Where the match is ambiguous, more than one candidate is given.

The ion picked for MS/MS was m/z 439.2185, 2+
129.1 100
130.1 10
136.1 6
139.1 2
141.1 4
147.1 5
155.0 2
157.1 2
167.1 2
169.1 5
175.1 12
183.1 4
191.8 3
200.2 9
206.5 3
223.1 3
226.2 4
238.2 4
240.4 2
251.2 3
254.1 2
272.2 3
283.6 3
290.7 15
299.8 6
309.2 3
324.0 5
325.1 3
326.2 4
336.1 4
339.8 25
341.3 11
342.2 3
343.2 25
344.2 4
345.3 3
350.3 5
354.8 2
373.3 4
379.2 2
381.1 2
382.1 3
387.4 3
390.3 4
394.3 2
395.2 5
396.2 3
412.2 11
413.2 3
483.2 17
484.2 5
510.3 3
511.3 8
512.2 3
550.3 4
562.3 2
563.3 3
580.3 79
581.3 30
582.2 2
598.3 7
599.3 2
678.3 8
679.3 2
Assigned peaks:
y1 175.1
y3 343.2
y4 510.3
y5 581.3
y6 678.3
y6^2 339.8
b2 200.2
y1-H2O 157.1
y3-NH3 326.2
y4-H3PO4 412.2
y5-H3PO4 483.2
y5-H2O 563.3
y6-H3PO4 580.3
y6-H3PO4^2 290.7
b2-NH3 183.1
b4-H2O 350.3
y4-H3PO4 M+1 413.2
y5-H3PO4 M+1 484.2
y5 M+1 582.2
y6 M+1 679.3
Shortlist:
  AKPAS[Phospho]PAR (0.99)
Monoisotopic mass: 876.4219 Da; Cleavages seen: 5 of 7; Measured neutral mass: 876.422 Da; Order not fixed by the main ion series: A1-K2, P6-A7

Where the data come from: The sample analysed here came from Mus musculus. Instrument used: Orbitrap Fusion Lumos. Expect fragment mass errors of up to 0.5 m/z.